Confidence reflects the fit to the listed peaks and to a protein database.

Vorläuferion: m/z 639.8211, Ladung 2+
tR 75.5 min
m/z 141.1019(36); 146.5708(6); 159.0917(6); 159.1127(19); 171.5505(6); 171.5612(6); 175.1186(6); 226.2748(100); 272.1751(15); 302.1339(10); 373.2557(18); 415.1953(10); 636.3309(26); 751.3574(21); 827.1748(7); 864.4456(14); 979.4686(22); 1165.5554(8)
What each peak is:
* 159.0917 = Imm-W
* 175.1186 = y1
* 272.1751 = a2
* 415.1953 = b3
* 636.3309 = y6
* 751.3574 = y7
* 864.4456 = y8
* 979.4686 = y9
* 1165.5554 = y10
Peptide call: LWDLN[Deamidated]TGTTTR
Chance of being right: 0.99
Modifications: deamidation on N5
Monoisotopic mass: 1277.6252 Da
Mass error: +1.9 ppm
Explained intensity: 38%
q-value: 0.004
Order taken from the database: T6-T10

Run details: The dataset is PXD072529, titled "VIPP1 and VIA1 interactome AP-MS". Species listed for the study: Synechocystis sp. PCC 6803 and Chlamydomonas reinhardtii. Sample details: extract: co-immunoprecipitation eluate, in-gel trypsin digest. For digestion, trypsin was used. Which fragmentation method? HCD.